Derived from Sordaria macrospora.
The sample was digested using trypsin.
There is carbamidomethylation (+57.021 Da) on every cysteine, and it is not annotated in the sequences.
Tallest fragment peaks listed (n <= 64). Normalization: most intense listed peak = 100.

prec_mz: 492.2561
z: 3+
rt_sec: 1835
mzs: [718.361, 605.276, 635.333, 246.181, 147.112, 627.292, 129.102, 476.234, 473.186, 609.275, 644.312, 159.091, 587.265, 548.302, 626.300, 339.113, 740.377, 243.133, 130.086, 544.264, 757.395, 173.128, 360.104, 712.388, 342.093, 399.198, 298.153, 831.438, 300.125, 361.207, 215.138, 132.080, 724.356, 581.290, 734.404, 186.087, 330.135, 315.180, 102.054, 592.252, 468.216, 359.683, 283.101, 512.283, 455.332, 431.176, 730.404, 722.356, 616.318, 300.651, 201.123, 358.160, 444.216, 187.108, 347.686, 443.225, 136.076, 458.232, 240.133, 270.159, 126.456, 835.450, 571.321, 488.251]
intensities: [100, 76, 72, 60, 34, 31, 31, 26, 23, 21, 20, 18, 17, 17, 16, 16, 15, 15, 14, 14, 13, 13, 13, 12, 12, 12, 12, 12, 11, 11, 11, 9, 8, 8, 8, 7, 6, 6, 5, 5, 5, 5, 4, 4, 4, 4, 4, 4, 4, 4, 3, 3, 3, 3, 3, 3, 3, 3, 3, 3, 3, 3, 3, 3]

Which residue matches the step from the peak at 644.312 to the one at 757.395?
Between the peaks lies a gap of 113.083, matching leucine or isoleucine (L/I), for which the residue mass is 113.084.

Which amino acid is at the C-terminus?
K, that is, lysine.

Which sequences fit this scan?
1) WKGQGSILEDDVK (99%)

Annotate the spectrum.
102.054 = E immonium, 129.102 = y1-H2O, 130.086 = y1-NH3, 147.112 = y1, 159.091 = W immonium, 173.128 = internal SI-CO, 186.087 = internal GQ, 201.123 = internal SI, 215.138 = internal LE-CO, 243.133 = internal LE, 246.181 = y2, 298.153 = b2-NH3, 315.180 = b2, 342.093 = internal EDD-H2O, 358.160 = internal LED, 359.683 = y6^2+, 360.104 = internal EDD, 361.207 = y3, 473.186 = internal LEDD, 476.234 = y4, 488.251 = y9^2+, 587.265 = y5-H2O, 605.276 = y5, 616.318 = a6, 626.300 = b6-H2O, 627.292 = b6-NH3, 644.312 = b6, 718.361 = y6, 740.377 = b7-NH3, 757.395 = b7, 831.438 = y7
Looks chimeric with: NGQVLETVSGSSAVK (3+, m/z 492.60): 399.198 = b4, 512.283 = b5, 548.302 = y6, 635.333 = y7, 734.404 = y8, 835.450 = y9